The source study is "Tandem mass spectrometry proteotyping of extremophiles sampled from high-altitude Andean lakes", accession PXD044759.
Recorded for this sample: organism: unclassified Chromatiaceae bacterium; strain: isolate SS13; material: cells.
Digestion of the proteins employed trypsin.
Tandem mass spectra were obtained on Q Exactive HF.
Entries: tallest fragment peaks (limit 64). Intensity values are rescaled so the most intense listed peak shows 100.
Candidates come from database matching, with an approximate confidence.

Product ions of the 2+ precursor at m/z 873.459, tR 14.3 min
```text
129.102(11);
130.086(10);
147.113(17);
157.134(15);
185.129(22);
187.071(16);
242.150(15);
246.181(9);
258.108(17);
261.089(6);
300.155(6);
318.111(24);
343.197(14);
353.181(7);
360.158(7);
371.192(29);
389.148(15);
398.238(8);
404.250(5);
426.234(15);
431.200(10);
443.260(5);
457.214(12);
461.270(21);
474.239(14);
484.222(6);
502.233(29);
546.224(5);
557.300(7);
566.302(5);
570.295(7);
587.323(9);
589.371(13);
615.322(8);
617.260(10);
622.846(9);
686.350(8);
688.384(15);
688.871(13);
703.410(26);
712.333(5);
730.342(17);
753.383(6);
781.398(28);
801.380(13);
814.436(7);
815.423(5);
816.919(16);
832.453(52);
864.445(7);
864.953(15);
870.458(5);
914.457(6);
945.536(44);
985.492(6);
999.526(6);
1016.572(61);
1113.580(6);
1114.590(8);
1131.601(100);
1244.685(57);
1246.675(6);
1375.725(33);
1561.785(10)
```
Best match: LAGEMLDAIENKGSAVK [99%]
Modifications: none
Explained intensity: 86%
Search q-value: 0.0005
Measured neutral mass: 1744.903 Da
Labelled peaks:
y11+: 1131.601
y10+: 1016.572
y12+: 1244.685
y8+: 832.453
y9+: 945.536
y13+: 1375.725
b5+: 502.233
b4+: 371.192
y15++: 781.398
y7+: 703.410
int. GEM: 318.111
b2+: 185.129
y5+: 461.270
y1+: 147.113
int. AGE: 258.108
b7+: 730.342
int. GE: 187.071
y16++: 816.919
b3+: 242.150
a2+: 157.134
int. AGEM: 389.148
precursor-NH3++: 864.953
a4+: 343.197
a5+: 474.239
y6+: 589.371
b8+: 801.380
y1-H2O+: 129.102
y1-NH3+: 130.086
y15+: 1561.785
y2+: 246.181
y12++: 622.846
a6+: 587.323
b6+: 615.322
y8-H2O+: 814.436
int. MLD: 360.158
b4-H2O+: 353.181
y11-H2O++: 557.300
precursor-H2O++: 864.445
int. EM: 261.089
b5-H2O+: 484.222
int. LDA: 300.155
y11-H2O+: 1113.580
b9+: 914.457
y8-NH3+: 815.423
y4+: 404.250
b7-H2O+: 712.333
y5-H2O+: 443.260
y11++: 566.302